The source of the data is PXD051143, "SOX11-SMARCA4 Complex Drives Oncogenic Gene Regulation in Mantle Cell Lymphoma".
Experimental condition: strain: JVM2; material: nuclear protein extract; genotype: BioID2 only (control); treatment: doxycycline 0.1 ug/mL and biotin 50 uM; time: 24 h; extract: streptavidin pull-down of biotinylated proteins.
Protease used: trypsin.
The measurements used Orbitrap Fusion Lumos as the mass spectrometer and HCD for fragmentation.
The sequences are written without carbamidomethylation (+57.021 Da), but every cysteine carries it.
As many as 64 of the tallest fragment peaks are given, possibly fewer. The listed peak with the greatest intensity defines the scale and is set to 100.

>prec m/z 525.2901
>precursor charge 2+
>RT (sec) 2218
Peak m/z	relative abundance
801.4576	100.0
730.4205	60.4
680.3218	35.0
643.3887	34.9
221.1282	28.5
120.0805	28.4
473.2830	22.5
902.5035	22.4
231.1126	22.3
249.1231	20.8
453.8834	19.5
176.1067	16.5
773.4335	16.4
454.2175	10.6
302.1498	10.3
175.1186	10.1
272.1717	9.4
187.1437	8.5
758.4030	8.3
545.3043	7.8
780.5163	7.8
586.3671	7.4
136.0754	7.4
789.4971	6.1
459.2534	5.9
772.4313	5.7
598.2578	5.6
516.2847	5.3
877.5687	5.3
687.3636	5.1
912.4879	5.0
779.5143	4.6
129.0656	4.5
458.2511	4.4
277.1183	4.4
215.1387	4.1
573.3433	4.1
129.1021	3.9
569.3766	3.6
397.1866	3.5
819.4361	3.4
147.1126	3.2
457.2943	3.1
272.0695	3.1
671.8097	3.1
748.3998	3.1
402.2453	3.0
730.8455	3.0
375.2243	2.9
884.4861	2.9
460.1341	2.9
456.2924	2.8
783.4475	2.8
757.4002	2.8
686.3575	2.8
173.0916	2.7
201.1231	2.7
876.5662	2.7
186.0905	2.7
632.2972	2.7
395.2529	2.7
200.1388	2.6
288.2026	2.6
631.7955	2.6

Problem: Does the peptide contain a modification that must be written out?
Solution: No, there is none to report.

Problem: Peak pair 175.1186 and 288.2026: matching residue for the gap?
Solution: The spacing of 113.0840 matches leucine or isoleucine (L/I), whose residue mass is 113.0841.

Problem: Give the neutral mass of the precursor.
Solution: 1048.566 Da, which is the difference m/z − 1.00728 multiplied by 2.

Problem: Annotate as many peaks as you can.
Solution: y_1 175.1186 | y_2 288.2026 | y_3 402.2453 | y_4 473.2830 | y_5 586.3671 | y_6 643.3887 | y_7 730.4205 | y_8 801.4576 | y_9 902.5035 | b_2 249.1231 | y_8-H2O 783.4475 | y_9-H2O 884.4861 | b_2-H2O 231.1126 | b_3-H2O 302.1498 | a_2 221.1282 | p-H2O²⁺ 516.2847 | int TA 173.0916 | immonium F 120.0805

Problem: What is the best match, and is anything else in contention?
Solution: FTASGIANLR, 0.99
Likely co-fragmented peptide: QHSSTGPPPLLLAPR [z=3] - y_2 272.1717 | y_4 456.2924 | y_5 569.3766 | b_6 598.2578 | y_7 779.5143 | y_8 876.5662